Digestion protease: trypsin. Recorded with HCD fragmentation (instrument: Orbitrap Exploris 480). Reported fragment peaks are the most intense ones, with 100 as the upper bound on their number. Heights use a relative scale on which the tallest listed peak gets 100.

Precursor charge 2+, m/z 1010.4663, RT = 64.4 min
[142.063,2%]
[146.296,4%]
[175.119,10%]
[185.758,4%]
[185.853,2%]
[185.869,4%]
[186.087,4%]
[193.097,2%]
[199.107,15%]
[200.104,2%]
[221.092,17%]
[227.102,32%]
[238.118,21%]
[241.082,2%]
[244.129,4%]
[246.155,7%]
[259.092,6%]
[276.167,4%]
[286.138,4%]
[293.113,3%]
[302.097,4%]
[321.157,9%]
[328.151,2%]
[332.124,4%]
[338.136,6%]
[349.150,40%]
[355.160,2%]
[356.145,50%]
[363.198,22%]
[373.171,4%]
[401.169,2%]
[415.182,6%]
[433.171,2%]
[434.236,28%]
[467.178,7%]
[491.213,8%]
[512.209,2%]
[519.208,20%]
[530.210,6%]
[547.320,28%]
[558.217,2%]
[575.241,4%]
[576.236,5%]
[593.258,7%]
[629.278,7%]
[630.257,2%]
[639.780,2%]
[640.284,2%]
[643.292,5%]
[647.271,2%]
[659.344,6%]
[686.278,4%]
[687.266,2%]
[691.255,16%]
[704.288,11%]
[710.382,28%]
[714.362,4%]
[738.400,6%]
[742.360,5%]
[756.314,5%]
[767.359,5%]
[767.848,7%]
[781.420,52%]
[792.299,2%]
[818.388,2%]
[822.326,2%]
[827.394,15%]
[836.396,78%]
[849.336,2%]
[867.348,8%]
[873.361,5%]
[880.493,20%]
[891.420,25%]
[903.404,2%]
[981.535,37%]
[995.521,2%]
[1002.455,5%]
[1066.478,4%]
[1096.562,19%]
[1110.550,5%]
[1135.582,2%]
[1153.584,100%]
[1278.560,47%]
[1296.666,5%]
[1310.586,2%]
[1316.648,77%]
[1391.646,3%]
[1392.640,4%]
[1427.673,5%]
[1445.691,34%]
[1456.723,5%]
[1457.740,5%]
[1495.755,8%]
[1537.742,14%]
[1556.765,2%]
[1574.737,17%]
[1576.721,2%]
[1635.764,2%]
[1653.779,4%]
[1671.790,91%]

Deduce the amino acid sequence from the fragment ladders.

Precursor (2+) at m/z 1010.4663: neutral mass 2018.918 Da.

y ladder as read from the C-terminus, with water plus a proton (19.018) as the base:
y1 175.119: +156.101 = R
y2 276.167: +101.048 = T
y3 363.198: +87.031 = S
y4 434.236: +71.038 = A
y5 547.320: +113.084 = L/I
y6 710.382: +163.062 = Y
y7 781.420: +71.038 = A
y8 880.493: +99.073 = V
y9 981.535: +101.042 = T
y10 1096.562: +115.027 = D
y11 1153.584: +57.022 = G
y12 1316.648: +163.064 = Y
y13 1445.691: +129.043 = E
y14 1574.737: +129.046 = E
y15 1671.790: +97.053 = P
End of the y ladder to MH+: 348.14 = an unread stretch

b series, N-terminal end first, starting from the mass of a proton (1.007):
b2 221.092: +220.085 = a gap that may be G + Y (this step gives no order)
b3 349.150: +128.058 = Q
b5 575.241: +226.091 = a gap that may be E + P (this step gives no order)
b6 704.288: +129.047 = E
b7 867.348: +163.060 = Y

These singly charged ions give only part of the sequence: <gap 220.085>QPEEYGDTVAYLASTR. Any L could be I.

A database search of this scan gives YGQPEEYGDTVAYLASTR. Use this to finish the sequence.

YG weighs 220.085, for the gap of 220.085.
The whole peptide comes to 2018.922 Da, against 2018.918 measured.

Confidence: 99%
Peak identities: 1153.58 (y11); 1671.79 (y15); 836.40 (y15^2); 1316.65 (y12); 781.42 (y7); 356.15 (int PEE); 349.15 (b3); 981.54 (y9); 1445.69 (y13); 227.10 (int PE); 710.38 (y6); 547.32 (y5); 434.24 (y4); 891.42 (y16-18^2); 363.20 (y3); 519.21 (int PEEY); 880.49 (y8); 1096.56 (y10); 1574.74 (y14); 221.09 (b2); 691.26 (int PEEYGD); 199.11 (int PE-28); 827.39 (y15-18^2); 704.29 (b6); 175.12 (y1); 321.16 (a3); 867.35 (b7); 338.14 (int PEE-18); 259.09 (int EE); 1427.67 (y13-18); 276.17 (y2); 686.28 (b6-18); 575.24 (b5); 1653.78 (y15-18); 373.17 (int GDTV); 186.09 (int GQ); 332.12 (b3-17); 293.11 (int EY); 241.08 (int EE-18); 849.34 (b7-18); 355.16 (int QPE); 1135.58 (y11-18); 687.27 (b6-17); 193.10 (a2); 558.22 (b5-17)
Another precursor seems to contribute: VDLGDEIPDYEDGELNAR [z=2] - 246.16 (y2); 629.28 (b6); 659.34 (y6); 742.36 (b7); 1066.48 (y9); 1278.56 (y11); 1391.65 (y12)